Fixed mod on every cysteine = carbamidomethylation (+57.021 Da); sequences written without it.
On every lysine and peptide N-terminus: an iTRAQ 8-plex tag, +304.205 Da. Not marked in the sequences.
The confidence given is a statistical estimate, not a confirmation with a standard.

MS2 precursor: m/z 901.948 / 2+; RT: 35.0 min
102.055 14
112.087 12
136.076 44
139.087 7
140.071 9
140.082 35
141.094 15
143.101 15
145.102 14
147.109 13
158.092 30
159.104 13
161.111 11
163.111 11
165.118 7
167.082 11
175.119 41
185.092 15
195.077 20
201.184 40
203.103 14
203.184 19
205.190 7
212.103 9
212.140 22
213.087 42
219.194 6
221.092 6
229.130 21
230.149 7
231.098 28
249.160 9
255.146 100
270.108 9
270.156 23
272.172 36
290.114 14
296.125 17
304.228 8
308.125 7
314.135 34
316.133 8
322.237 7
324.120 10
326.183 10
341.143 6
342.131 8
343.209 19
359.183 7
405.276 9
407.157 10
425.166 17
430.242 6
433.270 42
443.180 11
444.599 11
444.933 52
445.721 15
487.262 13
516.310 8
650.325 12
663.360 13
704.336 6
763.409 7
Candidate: QTETEM[Oxidation]LYGSAPR, 0.99
PTMs: oxidation on M6; Formula: C69[13C]7H123N20[15N]O27S; Monoisotopic mass: 1801.8823 Da; Intensity explained: 39%; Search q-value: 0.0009; Protein: Protein regulator of cytokinesis 1 (Prc1, A0A8I6APJ5); Neutral mass: 1801.881 Da; Stretches of unproven order: T2-E3, T4-M6
What each peak is: {"y2-NH3": 255.146, "imm. Y": 136.076, "b1": 433.270, "y1": 175.119, "y2": 272.172, "y1-NH3": 158.092, "y3": 343.209, "imm. E": 102.055, "int(YGS-H2O)": 290.114, "y5": 487.262, "b3": 663.360, "y6": 650.325, "imm. R-NH3": 112.087, "y3-NH3": 326.183, "a1": 405.276, "b2-H2O": 516.310, "int(YGS)": 308.125, "y7": 763.409, "y4": 430.242}

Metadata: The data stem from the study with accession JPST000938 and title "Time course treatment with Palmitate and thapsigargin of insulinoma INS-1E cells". The sample analysed here came from Rattus rattus. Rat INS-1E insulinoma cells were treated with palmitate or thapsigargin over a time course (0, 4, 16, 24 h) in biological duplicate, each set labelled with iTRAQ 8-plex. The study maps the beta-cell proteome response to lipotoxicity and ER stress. Conditions of this sample: material: INS-1E insulinoma cells; strain: INS-1E. Digestion enzyme: trypsin. Tandem mass spectra were obtained on LTQ Orbitrap Velos by means of HCD fragmentation.